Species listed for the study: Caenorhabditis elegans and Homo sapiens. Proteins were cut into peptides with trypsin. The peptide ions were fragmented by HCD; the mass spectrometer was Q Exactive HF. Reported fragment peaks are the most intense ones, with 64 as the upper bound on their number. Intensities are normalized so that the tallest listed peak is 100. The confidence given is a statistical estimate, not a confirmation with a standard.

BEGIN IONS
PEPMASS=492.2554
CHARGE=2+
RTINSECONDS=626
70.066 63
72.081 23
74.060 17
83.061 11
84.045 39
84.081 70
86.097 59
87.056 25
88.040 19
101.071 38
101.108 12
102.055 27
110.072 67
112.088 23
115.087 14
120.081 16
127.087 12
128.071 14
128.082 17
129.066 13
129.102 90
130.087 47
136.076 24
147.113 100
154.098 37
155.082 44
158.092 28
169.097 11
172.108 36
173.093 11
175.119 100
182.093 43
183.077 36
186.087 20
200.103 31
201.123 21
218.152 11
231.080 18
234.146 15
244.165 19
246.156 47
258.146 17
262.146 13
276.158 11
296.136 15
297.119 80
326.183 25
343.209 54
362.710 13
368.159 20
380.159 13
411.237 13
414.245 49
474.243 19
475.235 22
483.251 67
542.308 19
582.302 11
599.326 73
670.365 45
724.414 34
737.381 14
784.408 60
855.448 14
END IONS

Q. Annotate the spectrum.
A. imm. P (70.066), imm. Q-NH3 (84.045), imm. N (87.056), a1 (101.071), imm. R-NH3 (112.088), int AG (129.066), y1-NH3 (158.092), int AP (169.097), a2 (172.108), y1 (175.119), b2-H2O (182.093), b2-NH3 (183.077), int AN (186.087), b2 (200.103), y2 (246.156), b3-H2O (296.136), b3-NH3 (297.119), y3-NH3 (326.183), y3 (343.209), b4-NH3 (368.159), y4 (414.245), parent-H2O(2+) (483.251), y5 (542.308), y6-NH3 (582.302), y6 (599.326), y7 (670.365), y8 (784.408), y9 (855.448)

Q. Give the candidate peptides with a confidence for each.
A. QANAGQAPAR, probability 0.99

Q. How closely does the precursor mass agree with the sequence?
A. The calculated value is m/z 492.2545, and the resulting error is +1.8 ppm.

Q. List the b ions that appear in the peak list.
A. b2.